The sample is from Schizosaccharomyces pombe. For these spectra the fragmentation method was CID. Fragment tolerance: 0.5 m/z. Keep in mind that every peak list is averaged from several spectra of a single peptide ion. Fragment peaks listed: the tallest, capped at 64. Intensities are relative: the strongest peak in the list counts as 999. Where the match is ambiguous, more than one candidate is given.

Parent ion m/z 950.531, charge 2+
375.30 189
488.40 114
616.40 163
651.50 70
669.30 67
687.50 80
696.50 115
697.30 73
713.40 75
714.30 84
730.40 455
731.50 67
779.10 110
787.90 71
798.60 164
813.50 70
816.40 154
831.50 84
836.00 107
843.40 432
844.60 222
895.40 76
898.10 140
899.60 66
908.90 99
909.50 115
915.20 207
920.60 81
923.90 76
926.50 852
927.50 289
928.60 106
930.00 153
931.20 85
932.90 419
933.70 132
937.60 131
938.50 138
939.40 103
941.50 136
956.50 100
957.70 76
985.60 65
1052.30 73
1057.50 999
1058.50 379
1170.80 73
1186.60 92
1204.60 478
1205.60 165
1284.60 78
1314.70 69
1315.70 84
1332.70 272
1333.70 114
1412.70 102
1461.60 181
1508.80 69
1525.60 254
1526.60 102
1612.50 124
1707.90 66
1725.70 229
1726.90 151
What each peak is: 375.30 [y3 +SLR], 488.40 [y4 +L], 616.40 [y5 +Q], 730.40 [y6 +N], 956.50 [y8 +PE], 1057.50 [y9 +T], 1204.60 [y10 +F], 1332.70 [y11 +Q], 1461.60 [y12 +E], 787.90 [y13^2 +L], 696.50 [b6], 843.40 [b7 +F], 1170.80 [b10 +TPE], 1284.60 [b11 +N], 1412.70 [b12 +Q], 1525.60 [b13 +L], 1725.70 [b15 +SL], 713.40 [y6-NH3], 938.50 [y8-H2O], 1186.60 [y10-H2O], 1314.70 [y11-H2O], 1315.70 [y11-NH3], 779.10 [y13-H2O^2], 926.50 [b8-H2O], 1508.80 [b13-NH3], 1707.90 [b15-H2O], 941.50 [p-H2O^2], 939.40 [y8-H2O M+1], 1058.50 [y9 M+1], 1205.60 [y10 M+1], 1333.70 [y11 M+1], 1526.60 [b13 M+1]
Candidates, best first:
1. VLLLEQFTPENQLSLR, 99%
Modified residues: none; Share of listed intensity explained: 64%; Backbone bonds with an ion: 11 of 15; From protein: Conserved oligomeric Golgi complex subunit 4 (cog4, O74990); Taxon: Schizosaccharomyces pombe; Residues whose order the peaks leave open: V1-L3, P9-E10, S14-L15